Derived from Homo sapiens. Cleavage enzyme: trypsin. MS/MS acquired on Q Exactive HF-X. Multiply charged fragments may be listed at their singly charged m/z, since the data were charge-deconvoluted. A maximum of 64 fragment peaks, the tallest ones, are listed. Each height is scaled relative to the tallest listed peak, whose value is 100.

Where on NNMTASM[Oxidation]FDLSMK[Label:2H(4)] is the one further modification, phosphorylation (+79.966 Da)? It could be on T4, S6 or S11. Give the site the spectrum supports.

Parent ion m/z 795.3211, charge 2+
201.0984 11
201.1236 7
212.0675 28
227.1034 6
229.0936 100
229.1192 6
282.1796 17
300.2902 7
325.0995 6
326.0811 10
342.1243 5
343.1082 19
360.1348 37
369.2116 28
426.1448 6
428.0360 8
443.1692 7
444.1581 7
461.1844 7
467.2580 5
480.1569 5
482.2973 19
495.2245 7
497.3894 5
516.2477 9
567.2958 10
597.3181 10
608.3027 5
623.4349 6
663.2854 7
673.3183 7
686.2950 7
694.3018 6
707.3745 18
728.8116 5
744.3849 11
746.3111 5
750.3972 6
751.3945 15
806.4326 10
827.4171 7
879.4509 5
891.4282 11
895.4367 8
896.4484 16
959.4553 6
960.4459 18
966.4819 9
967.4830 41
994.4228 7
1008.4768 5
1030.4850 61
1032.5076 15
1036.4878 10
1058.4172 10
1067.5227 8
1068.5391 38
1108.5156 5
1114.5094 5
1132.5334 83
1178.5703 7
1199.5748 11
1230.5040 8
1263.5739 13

site: S6 | peptide: NNMTAS[Phospho]M[Oxidation]FDLSMK[Label:2H(4)]. S6 fits b4 at 461.1844 and y8 at 1058.4172; the alternative, T4, fails to. The evidence from y3 at 369.2116, y4 at 482.2973 and y7 at 891.4282 fits S6 and not S11.

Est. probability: 99%
Annotation: a2 = 201.0984, int(LS) = 201.1236, b2-NH3 = 212.0675, b2 = 229.0936, int(DL) = 229.1192, y2 = 282.1796, b3-H2O = 342.1243, b3-NH3 = 343.1082, b3 = 360.1348, y3 = 369.2116, b4-H2O = 443.1692, b4-NH3 = 444.1581, b4 = 461.1844, y4 = 482.2973, y9-H3PO4^2+ = 516.2477, y5 = 597.3181, y6 = 744.3849, y7 = 891.4282, y8-H3PO4 = 960.4459, y8-CH4SO = 994.4228, y8 = 1058.4172, y10-H3PO4 = 1132.5334, y10 = 1230.5040, y11-H3PO4 = 1263.5739